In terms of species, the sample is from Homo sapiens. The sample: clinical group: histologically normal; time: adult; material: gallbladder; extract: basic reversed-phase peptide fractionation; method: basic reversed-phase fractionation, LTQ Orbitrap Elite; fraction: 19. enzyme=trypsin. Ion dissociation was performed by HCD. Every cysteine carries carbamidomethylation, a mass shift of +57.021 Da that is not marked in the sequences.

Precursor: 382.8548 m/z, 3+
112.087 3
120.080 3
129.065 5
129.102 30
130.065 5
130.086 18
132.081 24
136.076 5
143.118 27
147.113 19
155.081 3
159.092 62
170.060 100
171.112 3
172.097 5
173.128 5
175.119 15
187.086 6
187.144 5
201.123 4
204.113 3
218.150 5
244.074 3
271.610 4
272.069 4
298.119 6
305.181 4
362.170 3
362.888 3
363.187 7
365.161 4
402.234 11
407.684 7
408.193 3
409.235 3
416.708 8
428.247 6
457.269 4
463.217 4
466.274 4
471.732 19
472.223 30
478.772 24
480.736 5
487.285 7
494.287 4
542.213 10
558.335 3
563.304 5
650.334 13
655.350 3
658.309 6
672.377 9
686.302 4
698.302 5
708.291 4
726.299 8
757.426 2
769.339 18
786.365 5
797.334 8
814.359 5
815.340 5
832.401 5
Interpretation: WQCNRPSAK
ID confidence: 0.99
Modifications: only the fixed ones
Elemental formula: C48H75N17O14S
Theoretical neutral mass: 1145.5400 Da
Error: +2.2 ppm
Matched intensity: 38%
Bonds covered: 8 of 8
Taxon: Homo sapiens
Marked peaks: 159.092: immonium W; 129.102: y1-H2O; 472.223: y8-NH3++; 147.113: y1; 471.732: y8-H2O++; 130.086: y1-NH3; 402.234: y4; 672.377: y6; 416.708: y7++; 298.119: b2-NH3; 218.150: y2; 832.401: y7; 480.736: y8++; 201.123: y2-NH3; 305.181: y3; 112.087: immonium R-NH3; 408.193: y7-NH3++; 655.350: y6-NH3; 558.335: y5